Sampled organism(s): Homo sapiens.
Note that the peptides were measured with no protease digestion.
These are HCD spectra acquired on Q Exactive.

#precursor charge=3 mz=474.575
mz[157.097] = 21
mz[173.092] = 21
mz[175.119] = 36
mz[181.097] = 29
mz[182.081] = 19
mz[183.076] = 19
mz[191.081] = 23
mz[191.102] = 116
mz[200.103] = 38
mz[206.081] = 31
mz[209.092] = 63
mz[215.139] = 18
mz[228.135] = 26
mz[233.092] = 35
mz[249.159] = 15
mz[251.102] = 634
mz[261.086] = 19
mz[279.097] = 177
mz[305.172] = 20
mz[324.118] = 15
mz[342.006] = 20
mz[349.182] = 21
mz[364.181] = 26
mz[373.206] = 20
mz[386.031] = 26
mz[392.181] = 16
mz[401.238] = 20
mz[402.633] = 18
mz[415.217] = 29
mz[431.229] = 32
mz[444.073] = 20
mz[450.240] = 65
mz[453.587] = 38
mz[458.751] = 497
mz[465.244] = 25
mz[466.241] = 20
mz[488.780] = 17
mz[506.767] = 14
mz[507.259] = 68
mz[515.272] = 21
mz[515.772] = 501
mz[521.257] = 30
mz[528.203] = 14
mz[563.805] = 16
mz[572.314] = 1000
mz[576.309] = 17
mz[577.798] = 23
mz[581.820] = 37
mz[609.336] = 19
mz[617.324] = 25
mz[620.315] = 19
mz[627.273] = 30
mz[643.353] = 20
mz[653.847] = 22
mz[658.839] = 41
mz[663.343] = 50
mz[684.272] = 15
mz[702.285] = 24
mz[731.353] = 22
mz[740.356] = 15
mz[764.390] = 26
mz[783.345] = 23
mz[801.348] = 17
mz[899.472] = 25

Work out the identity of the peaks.
175.119 y(1) +R, 349.182 y(3) +SS, 576.309 y(6) +GGI, 663.343 y(7) +S, 458.751 y(9)++ +PR, 515.772 y(10)++ +N, 572.314 y(11)++ +L, 653.847 y(12)++ +Y, 279.097 b(2) +DY, 392.181 b(3) +L, 899.472 y(9)-NH3, 450.240 y(9)-NH3++, 506.767 y(10)-H2O++, 507.259 y(10)-NH3++, 563.805 y(11)-NH3++, 261.086 b(2)-H2O, 251.102 a(2), 228.135 internal LN

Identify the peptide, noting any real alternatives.
1) DYLNPRSGGISSR [99%]

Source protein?
Cyclin-T1 (CCNT1, O60563), residues 689 to 701.

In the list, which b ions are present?
b2 and b3.

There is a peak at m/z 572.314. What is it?
Peak at m/z 572.314, assigned y(11)++: the last 11 residues (LNPRSGGISSR), charge 2+.